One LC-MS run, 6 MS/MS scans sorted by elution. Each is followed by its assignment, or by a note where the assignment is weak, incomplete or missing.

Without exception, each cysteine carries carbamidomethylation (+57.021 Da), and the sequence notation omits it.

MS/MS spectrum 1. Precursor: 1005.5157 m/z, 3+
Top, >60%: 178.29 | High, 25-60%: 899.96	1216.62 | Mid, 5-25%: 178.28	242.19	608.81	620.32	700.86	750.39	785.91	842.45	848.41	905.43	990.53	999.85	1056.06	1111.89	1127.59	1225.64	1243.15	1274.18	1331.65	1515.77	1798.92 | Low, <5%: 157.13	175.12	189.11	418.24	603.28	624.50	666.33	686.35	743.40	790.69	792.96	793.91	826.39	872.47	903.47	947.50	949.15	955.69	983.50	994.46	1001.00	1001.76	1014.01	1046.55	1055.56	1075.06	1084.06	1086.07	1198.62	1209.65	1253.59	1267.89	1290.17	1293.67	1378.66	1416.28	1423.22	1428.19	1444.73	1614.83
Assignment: DRPLTHEELMRHVPSIFGENRHTSR
How sure: 0.60
Lower-ranked matches: none of these, probability 0.40
Peak identities: y1 (175.12); b10-NH3(2+) (603.28); y10(2+) (608.81); y12(2+) (700.86); y13(2+) (750.39); b15(2+) (899.96); b16-H2O(2+) (947.50); p-NH3(3+) (999.85); y10-H2O (1198.62); y10 (1216.62); b12 (1515.77); b13 (1614.83); b15 (1798.92)

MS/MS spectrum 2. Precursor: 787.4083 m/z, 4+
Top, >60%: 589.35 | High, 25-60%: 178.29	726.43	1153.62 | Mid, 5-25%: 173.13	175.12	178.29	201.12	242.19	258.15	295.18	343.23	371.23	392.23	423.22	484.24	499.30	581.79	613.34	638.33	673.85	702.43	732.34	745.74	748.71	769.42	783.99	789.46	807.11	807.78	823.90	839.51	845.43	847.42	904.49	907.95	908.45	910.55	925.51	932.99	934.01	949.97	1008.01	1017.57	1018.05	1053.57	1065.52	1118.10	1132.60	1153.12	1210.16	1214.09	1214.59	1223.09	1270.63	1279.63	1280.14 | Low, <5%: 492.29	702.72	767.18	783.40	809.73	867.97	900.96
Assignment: GHHTDIAIIM[+15.9949]GLAGNEPATVDIDSIPGFIR
How sure: 0.99
Peak identities: y1 (175.12); y5(2+) (295.18); b8(2+) (423.22); int. PATVD (484.24); y4 (492.29); b11(2+) (581.79); y5 (589.35); b12(2+) (638.33); b13(2+) (673.85); y6 (702.43); b7 (732.34); y7 (789.46); b16(2+) (823.90); b8 (845.43); y17(2+) (900.96); y8 (904.49); b18(2+) (907.95); b18(2+) M+1 (908.45); b19-NH3(2+) (949.97); b20(2+) (1008.01); y9 (1017.57); b21(2+) (1065.52); y10 (1132.60); b24-H2O(2+) (1214.09); b24-NH3(2+) (1214.59); b24(2+) (1223.09); b25-H2O(2+) (1270.63); b25(2+) (1279.63); b25(2+) M+1 (1280.14)
Probable co-eluting peptide: SLGIPVIVTDHHLPGDTLPAAEAIINPNLR, 4+, precursor 786.69. Ions: b2 (201.12); b3 (258.15); b4 (371.23); y4 (499.30); y5 (613.34); y6 (726.43); y7 (839.51); y8 (910.55)

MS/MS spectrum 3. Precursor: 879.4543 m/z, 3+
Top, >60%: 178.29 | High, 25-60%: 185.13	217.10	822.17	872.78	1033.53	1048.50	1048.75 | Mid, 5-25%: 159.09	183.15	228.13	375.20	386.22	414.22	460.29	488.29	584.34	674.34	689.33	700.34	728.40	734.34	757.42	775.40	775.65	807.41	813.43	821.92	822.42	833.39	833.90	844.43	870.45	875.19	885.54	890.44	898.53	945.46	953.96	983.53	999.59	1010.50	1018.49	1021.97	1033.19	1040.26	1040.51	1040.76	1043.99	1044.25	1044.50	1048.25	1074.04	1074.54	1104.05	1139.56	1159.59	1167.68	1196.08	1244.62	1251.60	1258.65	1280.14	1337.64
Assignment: unassigned

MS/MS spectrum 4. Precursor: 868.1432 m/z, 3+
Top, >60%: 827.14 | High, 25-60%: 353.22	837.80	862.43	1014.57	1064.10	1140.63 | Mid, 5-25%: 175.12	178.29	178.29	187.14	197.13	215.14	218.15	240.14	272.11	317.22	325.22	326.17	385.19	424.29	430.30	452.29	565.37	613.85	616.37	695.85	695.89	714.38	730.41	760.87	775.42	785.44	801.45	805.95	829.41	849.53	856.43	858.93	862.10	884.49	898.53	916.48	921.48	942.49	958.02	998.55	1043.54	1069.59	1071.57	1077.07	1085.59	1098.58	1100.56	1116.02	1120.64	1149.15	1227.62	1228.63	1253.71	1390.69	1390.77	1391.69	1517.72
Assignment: no confident match
Part of the spectrum fits: TDLDKLVIEMETNGTIDPEEAIR, 3+, precursor 868.10. Ions: y1 (175.12); y6 (714.38); b7 (785.44); y7 (829.41); b8 (898.53); y8 (942.49); y9 (1043.54); y10 (1100.56)

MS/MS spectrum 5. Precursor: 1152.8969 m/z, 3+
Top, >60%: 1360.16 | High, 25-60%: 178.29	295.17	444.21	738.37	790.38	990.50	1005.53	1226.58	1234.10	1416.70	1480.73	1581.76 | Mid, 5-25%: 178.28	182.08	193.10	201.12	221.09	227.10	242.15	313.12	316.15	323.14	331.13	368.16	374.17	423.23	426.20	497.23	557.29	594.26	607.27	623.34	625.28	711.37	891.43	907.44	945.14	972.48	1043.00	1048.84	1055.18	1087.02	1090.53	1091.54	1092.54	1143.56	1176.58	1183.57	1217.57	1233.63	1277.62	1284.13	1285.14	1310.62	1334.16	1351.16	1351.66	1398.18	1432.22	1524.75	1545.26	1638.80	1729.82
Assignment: not identified

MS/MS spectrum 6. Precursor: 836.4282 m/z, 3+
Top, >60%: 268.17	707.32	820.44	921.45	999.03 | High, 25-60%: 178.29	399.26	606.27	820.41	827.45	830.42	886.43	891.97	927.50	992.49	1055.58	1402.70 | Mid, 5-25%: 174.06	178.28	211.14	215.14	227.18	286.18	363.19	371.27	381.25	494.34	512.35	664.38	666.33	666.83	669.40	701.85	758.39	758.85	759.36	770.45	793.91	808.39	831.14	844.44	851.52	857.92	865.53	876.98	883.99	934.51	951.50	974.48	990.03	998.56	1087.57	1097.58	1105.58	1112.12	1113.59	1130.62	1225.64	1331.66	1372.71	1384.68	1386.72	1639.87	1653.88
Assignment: unidentified

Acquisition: The sample was taken from Escherichia coli. Sample details: fraction: peptide SEC fraction 6. Peptides were produced with trypsin as the protease. These are HCD spectra acquired on Orbitrap Fusion Lumos.